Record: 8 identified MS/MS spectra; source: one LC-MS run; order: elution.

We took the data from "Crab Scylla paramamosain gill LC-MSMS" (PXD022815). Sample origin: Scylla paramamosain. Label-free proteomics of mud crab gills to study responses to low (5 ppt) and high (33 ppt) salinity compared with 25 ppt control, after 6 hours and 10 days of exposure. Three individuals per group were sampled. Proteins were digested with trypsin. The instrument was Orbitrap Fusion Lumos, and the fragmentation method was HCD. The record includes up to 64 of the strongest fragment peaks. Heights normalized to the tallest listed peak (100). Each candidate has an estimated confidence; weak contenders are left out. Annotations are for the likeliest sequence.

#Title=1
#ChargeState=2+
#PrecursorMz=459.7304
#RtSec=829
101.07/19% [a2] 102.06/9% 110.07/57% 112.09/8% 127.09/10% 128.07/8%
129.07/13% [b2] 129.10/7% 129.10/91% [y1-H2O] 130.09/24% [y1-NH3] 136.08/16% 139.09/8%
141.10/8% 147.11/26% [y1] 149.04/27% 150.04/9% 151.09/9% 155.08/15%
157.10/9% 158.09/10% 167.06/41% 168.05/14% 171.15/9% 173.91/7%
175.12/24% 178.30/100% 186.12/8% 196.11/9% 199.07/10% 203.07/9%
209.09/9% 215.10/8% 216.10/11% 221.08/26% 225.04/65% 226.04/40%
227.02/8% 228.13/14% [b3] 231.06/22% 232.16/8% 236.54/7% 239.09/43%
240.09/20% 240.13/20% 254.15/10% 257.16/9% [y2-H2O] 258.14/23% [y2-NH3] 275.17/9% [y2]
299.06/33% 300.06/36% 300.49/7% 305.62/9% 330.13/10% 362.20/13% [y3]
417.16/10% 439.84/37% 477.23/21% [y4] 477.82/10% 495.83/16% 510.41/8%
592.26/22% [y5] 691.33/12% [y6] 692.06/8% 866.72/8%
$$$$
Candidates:
1) AGVVDDSQK	very strong, 99%

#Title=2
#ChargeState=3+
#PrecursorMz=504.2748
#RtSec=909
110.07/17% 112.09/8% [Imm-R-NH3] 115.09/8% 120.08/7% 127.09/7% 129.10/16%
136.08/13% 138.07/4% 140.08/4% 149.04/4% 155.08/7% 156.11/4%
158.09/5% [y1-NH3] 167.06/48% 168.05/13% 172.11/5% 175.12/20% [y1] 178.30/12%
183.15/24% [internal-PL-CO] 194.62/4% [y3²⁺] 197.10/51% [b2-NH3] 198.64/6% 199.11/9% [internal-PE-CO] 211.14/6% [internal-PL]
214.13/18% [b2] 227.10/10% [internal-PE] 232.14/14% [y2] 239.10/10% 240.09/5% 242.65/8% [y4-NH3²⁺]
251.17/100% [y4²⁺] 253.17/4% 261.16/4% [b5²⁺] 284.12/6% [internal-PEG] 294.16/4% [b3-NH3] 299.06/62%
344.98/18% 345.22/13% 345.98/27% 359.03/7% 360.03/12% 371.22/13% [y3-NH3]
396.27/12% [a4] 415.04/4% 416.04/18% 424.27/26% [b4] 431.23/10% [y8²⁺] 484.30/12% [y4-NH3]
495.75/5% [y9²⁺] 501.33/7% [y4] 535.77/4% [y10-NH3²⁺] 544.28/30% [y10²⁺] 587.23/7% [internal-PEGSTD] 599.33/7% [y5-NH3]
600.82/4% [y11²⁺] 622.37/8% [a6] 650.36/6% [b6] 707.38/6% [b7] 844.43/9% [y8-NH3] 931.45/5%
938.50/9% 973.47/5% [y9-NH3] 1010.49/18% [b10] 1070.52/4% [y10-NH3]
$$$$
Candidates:
1) GRPLPEGSTDIRGR	very strong, 99%

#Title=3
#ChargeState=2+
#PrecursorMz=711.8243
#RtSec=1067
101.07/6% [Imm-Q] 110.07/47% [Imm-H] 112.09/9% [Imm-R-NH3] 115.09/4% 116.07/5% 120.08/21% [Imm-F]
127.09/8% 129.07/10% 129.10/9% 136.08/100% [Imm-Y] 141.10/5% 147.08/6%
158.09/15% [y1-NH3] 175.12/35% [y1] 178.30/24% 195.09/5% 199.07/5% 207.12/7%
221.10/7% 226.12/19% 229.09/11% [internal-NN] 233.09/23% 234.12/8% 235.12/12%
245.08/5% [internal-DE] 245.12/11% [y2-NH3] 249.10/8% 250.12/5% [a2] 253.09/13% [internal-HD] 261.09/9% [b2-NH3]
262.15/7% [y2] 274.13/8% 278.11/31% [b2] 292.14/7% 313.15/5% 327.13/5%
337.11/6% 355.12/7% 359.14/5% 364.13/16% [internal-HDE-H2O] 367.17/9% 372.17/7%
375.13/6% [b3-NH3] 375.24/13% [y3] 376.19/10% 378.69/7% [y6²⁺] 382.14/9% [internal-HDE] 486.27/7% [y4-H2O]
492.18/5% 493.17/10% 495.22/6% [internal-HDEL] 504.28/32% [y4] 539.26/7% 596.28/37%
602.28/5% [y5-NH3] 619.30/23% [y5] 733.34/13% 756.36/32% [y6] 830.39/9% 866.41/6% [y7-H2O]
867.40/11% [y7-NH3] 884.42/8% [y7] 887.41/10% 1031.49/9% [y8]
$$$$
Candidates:
1) YNNFQHDELSR	very strong, 99%

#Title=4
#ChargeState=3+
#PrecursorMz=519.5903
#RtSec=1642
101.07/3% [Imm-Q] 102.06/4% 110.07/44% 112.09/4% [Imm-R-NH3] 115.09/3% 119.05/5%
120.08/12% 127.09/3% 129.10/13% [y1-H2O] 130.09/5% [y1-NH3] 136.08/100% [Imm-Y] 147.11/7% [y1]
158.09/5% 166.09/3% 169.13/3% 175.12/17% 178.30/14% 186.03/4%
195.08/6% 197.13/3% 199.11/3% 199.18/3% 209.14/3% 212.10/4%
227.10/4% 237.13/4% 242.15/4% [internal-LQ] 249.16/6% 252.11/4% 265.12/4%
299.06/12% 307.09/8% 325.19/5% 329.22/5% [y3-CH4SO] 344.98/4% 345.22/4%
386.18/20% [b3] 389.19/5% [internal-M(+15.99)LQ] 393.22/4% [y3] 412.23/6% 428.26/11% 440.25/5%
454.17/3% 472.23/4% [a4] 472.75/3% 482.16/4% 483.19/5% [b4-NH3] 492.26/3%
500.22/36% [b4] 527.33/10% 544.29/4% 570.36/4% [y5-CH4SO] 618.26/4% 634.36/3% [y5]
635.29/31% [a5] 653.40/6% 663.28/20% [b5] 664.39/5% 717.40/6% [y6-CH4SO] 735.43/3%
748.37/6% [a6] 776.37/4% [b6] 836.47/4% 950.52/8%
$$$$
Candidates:
1) RNDNYLM(+15.99)LQM(+15.99)VK	very strong, 99%

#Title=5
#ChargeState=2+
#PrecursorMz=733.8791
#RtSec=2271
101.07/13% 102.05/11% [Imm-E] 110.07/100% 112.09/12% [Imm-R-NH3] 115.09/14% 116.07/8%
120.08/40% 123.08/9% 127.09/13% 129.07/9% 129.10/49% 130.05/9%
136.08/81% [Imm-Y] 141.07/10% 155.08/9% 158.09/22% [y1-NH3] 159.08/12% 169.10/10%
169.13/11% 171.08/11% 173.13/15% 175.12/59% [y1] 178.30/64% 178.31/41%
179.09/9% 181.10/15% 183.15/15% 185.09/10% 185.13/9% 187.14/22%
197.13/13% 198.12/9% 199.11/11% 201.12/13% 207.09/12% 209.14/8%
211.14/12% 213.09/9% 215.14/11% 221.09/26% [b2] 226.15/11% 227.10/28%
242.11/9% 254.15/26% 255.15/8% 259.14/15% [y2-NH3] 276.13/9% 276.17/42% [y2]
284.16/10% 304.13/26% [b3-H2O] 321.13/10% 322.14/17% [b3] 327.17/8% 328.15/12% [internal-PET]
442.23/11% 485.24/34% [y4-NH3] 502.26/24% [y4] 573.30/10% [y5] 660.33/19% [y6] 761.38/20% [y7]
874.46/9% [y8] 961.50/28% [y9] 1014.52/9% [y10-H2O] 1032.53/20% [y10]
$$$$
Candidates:
1) YGTLASLTSAPETR	very strong, 99%

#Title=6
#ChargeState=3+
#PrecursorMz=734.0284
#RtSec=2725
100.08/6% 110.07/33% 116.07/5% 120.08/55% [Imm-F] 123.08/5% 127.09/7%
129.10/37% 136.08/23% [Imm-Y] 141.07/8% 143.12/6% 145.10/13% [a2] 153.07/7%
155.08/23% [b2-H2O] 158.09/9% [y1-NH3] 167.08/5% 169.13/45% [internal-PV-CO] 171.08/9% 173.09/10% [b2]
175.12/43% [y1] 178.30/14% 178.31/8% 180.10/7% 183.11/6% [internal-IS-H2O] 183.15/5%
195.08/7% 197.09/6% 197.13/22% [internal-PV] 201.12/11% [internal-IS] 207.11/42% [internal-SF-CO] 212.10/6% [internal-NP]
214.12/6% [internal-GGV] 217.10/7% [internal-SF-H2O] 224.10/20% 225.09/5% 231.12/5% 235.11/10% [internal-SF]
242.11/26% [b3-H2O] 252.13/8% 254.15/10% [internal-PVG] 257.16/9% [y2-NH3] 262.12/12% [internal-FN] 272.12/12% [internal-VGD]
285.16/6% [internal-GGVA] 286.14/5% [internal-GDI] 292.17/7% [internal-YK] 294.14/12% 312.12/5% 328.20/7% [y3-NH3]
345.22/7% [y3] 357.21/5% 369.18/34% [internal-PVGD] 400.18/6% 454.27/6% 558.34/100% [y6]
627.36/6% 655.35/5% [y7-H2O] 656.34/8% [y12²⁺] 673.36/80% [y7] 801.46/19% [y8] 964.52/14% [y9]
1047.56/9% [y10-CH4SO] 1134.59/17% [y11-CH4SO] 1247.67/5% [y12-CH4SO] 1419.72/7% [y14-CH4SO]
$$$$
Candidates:
1) ATSFNPVGDISM(+15.99)YKDGGVAVR	strong, 90%

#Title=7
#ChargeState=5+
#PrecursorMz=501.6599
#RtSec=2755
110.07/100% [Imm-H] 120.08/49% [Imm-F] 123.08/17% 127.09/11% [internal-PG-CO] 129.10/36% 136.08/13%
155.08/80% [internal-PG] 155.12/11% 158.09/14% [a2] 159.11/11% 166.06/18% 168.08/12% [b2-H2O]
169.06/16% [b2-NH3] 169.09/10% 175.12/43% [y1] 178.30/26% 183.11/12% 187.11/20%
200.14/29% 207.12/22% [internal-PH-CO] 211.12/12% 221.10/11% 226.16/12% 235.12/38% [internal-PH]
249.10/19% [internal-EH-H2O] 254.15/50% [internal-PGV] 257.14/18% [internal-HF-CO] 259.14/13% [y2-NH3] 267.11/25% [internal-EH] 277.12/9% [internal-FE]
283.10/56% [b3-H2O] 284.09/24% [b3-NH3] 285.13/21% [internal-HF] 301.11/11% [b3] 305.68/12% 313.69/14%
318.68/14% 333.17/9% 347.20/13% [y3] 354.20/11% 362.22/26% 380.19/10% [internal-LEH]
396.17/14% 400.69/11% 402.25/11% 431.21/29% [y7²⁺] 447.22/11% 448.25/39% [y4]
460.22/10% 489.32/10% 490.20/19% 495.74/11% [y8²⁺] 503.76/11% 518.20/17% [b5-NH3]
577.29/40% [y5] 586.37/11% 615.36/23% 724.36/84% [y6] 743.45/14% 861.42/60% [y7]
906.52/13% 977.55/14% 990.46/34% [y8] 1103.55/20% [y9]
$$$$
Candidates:
1) QGDPHGKFALPPGVLEHFETATR	strong, 90%
Apparently also in the isolation window: NLLSVAYKNVVGAR/3 at m/z 501.96, with y4 402.25, y6 615.36, y7 743.45, y8 906.52, y9 977.55

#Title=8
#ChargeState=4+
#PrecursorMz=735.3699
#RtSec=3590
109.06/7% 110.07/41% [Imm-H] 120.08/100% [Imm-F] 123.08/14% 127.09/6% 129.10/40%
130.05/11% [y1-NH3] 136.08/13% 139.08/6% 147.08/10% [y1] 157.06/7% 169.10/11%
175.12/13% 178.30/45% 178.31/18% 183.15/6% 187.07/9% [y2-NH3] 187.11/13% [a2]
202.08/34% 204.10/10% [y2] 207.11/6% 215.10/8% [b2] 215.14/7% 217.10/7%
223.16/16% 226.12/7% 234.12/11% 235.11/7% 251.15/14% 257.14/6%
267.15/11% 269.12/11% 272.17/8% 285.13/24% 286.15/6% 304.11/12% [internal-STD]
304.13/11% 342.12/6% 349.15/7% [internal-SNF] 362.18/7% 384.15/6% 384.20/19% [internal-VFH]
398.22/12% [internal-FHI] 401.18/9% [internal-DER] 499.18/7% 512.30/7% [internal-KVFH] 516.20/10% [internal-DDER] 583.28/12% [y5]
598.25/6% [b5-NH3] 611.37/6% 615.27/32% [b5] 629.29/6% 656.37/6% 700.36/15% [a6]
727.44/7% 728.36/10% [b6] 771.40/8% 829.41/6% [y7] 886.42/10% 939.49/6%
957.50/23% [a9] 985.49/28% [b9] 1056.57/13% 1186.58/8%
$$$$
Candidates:
1) VDDERIISGVSNFFSTDVKVFHIEGQ	strong, 90%